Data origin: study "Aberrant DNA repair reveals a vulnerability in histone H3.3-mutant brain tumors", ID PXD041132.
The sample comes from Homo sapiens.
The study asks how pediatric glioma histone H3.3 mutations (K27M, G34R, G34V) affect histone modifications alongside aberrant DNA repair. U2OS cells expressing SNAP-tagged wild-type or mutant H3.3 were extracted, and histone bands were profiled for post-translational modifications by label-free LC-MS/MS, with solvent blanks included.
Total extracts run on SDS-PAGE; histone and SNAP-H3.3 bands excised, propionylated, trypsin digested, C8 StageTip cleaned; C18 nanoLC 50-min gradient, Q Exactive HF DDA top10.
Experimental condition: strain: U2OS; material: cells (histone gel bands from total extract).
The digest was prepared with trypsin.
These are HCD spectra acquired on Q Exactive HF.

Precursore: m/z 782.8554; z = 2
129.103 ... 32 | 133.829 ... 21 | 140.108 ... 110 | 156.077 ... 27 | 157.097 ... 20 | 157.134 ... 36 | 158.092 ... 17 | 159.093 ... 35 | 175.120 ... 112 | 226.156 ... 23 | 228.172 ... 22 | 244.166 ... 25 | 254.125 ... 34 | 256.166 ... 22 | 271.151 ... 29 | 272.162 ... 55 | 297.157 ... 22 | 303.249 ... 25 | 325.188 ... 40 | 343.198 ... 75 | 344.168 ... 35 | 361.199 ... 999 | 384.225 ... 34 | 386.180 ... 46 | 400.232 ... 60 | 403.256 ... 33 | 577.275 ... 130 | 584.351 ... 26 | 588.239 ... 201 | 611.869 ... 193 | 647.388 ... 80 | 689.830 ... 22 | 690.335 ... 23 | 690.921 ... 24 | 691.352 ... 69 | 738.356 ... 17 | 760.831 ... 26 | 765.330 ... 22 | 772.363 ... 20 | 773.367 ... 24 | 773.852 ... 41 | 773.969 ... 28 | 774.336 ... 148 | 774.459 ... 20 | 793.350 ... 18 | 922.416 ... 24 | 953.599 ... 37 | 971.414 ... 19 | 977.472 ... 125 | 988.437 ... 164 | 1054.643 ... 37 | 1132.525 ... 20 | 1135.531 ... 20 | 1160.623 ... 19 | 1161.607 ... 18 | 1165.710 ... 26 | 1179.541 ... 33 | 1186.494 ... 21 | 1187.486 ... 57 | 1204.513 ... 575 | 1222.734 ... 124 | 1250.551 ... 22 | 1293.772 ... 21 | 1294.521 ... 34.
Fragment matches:
  361.199 y2+
  1204.513 b10+
  588.239 b5+
  988.437 b8+
  774.336 parent-NH3++
  577.275 y4+
  977.472 y7+
  175.120 y1+
  1187.486 b10-NH3+
  386.180 b3+
  773.852 parent-H2O++
  159.093 imm. W
  254.125 b2-NH3+
  1179.541 y9+
  271.151 b2+
  1186.494 b10-H2O+
  772.363 b6+
  971.414 b8-NH3+
  793.350 y6+
  158.092 y1-NH3+
Candidate: NRDSDK(prop)TDTDWR [good]
Modified residues: propionylation on K6
Molecular formula: C63H97N21O26
Precursor error: +3.1 ppm
Explained intensity: 62%
Cleavages seen: 7 of 11
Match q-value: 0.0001
Source protein: Eukaryotic translation initiation factor 4B (EIF4B, P23588)
Residues: 189-200
Species: Homo sapiens
Order not shown by the fragments: N1-R2, S4-D5, T7-D8, T9-D10